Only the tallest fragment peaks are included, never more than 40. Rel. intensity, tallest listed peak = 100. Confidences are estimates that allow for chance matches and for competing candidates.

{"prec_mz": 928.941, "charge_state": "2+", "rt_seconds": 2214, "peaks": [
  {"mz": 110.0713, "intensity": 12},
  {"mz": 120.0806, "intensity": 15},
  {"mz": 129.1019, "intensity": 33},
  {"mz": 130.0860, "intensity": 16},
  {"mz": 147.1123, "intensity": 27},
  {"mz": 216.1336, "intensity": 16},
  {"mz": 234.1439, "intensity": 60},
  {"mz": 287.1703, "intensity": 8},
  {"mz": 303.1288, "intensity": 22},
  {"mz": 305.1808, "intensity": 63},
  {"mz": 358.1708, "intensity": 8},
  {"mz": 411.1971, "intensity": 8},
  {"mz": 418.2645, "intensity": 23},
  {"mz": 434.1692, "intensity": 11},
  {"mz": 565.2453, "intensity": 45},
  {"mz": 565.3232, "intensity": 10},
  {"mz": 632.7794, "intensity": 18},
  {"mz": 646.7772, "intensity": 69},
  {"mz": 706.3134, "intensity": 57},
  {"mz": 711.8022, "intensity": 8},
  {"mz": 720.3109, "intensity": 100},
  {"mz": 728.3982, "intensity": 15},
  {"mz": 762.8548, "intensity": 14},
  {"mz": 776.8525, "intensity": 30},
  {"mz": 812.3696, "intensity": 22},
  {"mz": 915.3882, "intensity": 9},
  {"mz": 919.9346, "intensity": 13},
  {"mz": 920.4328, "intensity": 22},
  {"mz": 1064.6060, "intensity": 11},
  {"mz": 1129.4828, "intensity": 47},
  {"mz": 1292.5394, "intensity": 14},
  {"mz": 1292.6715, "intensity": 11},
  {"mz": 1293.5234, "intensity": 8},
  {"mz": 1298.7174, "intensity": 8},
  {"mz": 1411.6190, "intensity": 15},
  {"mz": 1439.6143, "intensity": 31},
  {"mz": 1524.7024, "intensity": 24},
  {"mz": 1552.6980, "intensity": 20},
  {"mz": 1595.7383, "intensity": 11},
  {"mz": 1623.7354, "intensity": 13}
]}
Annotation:
147.1123  y(1) +K
234.1439  y(2) +S
305.1808  y(3) +A
418.2645  y(4) +I
728.3982  y(6) +YF
1292.6715  y(11)
303.1288  b(3) +STN
434.1692  b(4) +M
915.3882  b(8)
1129.4828  b(10) +VD
565.2453  b(10)^2+
1292.5394  b(11) +Y
646.7772  b(11)^2+
1439.6143  b(12) +F
720.3109  b(12)^2+
1552.6980  b(13) +I
776.8525  b(13)^2+
1623.7354  b(14) +A
812.3696  b(14)^2+
129.1019  y(1)-18
130.0860  y(1)-17
216.1336  y(2)-18
287.1703  y(3)-18
711.8022  b(12)-17^2+
1411.6190  a(12)
1524.7024  a(13)
1595.7383  a(14)
919.9346  prec-18^2+
920.4328  prec-17^2+
110.0713  imm. H
120.0806  imm. F
Top hit: STNMMGHRVDYFIASK - almost certain, 99%
PTMs: none | Monoisotopic mass: 1855.8709 Da | Cleavages seen: 10 of 15 | Source protein: Translocation protein SEC62 (SEC62, Q99442) | Species: Homo sapiens | Observed mass: 1855.867 Da | Order not fixed by the main ion series: S1-N3, G6-R8, V9-D10

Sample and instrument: The sample material stems from Homo sapiens. Sample details: strain: HEK293; material: cells; extract: total proteome; method: SILAC labelling; fraction: 12. The digest was prepared with trypsin. The spectra were recorded with HCD fragmentation.